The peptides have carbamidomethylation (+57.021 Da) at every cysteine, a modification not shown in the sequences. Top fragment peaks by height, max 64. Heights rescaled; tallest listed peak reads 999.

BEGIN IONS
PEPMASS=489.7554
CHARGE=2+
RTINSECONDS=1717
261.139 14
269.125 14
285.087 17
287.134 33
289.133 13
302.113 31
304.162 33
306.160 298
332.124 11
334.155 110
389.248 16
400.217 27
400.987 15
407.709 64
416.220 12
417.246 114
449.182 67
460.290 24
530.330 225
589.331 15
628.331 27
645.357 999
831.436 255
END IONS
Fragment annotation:
304.162  y(2) +ER
417.246  y(3) +I
530.330  y(4) +I
645.357  y(5) +D
831.436  y(6) +W
416.220  y(6)^2
334.155  b(2) +FW
449.182  b(3) +D
287.134  y(2)-NH3
400.217  y(3)-NH3
628.331  y(5)-NH3
407.709  y(6)-NH3^2
306.160  a(2)
302.113  int(WD)
ID: FWDIIER, probability 99%
PTMs: none
Calculated mass: 977.4971 Da
Cleavages seen: 5 of 6
Protein match: Acetyl-coenzyme A synthetase (acsA, Q1D984)
Residues: 355-361
Species: Myxococcus xanthus

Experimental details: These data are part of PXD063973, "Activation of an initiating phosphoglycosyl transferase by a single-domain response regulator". The sample analysed here came from Myxococcus xanthus DK 1622. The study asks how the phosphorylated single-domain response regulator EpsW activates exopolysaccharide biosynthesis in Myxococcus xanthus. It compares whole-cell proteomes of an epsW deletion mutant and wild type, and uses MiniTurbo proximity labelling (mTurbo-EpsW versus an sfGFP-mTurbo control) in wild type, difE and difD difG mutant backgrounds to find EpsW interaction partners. Conditions of this sample: strain: DK1622 background; material: cells. The digesting enzyme was trypsin. The instrument was Orbitrap Exploris 480, and the fragmentation method was HCD.